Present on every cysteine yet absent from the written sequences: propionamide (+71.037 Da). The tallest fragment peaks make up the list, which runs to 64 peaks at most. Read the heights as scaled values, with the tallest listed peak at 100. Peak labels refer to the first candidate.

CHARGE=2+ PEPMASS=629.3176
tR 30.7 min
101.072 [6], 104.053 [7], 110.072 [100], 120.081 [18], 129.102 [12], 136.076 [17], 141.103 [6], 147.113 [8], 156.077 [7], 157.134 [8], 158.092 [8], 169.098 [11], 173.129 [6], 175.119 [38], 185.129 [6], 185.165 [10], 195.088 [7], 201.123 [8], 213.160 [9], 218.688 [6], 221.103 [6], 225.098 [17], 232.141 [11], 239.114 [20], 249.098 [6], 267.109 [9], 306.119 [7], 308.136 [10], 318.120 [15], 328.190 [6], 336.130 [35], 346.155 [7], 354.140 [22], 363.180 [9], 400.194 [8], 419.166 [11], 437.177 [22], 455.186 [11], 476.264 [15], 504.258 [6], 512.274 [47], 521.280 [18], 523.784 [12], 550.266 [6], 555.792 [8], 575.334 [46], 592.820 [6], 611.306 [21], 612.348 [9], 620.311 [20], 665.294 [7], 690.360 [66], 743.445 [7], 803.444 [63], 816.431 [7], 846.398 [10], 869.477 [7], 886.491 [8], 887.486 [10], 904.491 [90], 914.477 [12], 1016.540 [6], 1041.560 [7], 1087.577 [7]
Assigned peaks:
110.072: imm. H
904.491: y8
690.360: y6
803.444: y7
512.274: y9-H2O^2+
575.334: y5
175.119: y1
336.130: b3-H2O
437.177: b4-H2O
354.140: b3
620.311: prec-H2O^2+
239.114: HT internal
521.280: y9^2+
225.098: SH internal
476.264: y4
455.186: b4
232.141: y2
185.165: VL-CO internal
363.180: y3
213.160: VL internal
555.792: y10-H2O^2+
158.092: y1-NH3
886.491: y8-H2O
104.053: imm. M
346.155: y3-NH3
665.294: b6-H2O
1041.560: y9
550.266: b5-H2O
221.103: HT-H2O internal
What it could be:
  ESHTIDVLMGR | secure, 99%
Modified residues: none | Calculated mass: 1256.6183 Da | Precursor mass error: +1.8 ppm | Matched intensity: 70% | Bond coverage: 9 of 10 | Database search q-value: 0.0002 | Observed mass: 1256.621 Da | Order not shown by the fragments: E1-S2

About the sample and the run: Protease: trypsin. Instrument used: Q Exactive.